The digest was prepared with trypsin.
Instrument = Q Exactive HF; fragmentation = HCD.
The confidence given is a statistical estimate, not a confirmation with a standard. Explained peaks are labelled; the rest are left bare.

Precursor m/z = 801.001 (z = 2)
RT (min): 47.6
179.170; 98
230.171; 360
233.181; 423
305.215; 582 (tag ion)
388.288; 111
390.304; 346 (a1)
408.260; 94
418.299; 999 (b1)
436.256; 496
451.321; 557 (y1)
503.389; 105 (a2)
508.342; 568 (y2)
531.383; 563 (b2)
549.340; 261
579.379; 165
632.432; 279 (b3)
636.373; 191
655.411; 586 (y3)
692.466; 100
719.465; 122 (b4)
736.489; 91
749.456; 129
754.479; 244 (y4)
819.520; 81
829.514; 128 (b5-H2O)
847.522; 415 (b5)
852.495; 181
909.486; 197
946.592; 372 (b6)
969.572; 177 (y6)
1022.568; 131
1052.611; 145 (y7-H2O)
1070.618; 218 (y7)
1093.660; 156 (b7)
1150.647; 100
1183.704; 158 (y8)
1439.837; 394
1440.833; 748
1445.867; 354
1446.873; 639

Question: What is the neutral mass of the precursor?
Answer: Neutral mass: 1599.987 Da; formula: (m/z − 1.00728) × 2.

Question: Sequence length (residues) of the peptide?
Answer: 9 amino acid residues.

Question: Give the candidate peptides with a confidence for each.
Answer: (tmtpro)-LITSQVFGK(tmtpro)
Confidence: very strong, 99%
Likely interfering peptide: (tmtpro)-MISLC(cam)LQK(tmtpro) (2+), giving 549.340 -> b2 | 579.379 -> y2 | 636.373 -> b3 | 692.466 -> y3 | 749.456 -> b4 | 852.495 -> y4 | 909.486 -> b5 | 1022.568 -> b6